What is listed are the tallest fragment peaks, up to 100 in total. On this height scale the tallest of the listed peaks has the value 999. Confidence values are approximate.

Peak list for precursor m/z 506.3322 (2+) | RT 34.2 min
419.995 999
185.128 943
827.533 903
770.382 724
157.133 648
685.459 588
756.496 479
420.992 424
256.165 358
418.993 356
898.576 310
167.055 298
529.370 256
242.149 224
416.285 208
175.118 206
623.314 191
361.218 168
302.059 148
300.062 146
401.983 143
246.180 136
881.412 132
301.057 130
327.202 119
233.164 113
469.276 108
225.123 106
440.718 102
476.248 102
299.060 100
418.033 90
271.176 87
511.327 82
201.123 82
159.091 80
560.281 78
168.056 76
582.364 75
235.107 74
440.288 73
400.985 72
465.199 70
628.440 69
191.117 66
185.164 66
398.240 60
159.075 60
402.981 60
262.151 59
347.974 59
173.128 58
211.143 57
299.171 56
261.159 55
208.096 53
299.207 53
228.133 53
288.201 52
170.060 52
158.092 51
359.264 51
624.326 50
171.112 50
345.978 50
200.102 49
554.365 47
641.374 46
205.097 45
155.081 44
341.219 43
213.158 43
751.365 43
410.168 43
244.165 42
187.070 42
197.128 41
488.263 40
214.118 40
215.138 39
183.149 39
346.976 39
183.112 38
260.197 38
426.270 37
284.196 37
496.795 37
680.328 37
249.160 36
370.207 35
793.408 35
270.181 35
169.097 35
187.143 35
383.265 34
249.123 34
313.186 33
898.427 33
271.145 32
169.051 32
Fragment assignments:
ion	m/z
y2 +VK	246.180
y3 +I	359.264
y4 +G	416.285
y5 +L	529.370
y6 +V	628.440
y7 +G	685.459
y8 +A	756.496
y9 +A	827.533
y10 +A	898.576
b2 +LA	185.128
b3 +A	256.165
b4 +A	327.202
a2	157.133
a4	299.207
internal-AAG	200.102
internal-AAA	214.118
internal-AGV	228.133
internal-GVL	270.181
internal-LGI	284.196
internal-AAGV	299.171
internal-AGVL	341.219
internal-VLGI	383.265
ID: LAAAGVLGIVK
Probability correct: 99%
Calculated monoisotopic mass: 1010.6488 Da | Explained intensity: 41% | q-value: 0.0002 | Observed mass: 1010.650 Da

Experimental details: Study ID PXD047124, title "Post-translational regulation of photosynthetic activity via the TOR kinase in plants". Taxonomy: Nicotiana benthamiana. Sample details: material: leaf; treatment: biotin labelling; time: 30 min; extract: streptavidin enrichment of biotinylated proteins. Protein digestion was performed with trypsin. The peptide ions were fragmented by HCD; the mass spectrometer was Q Exactive.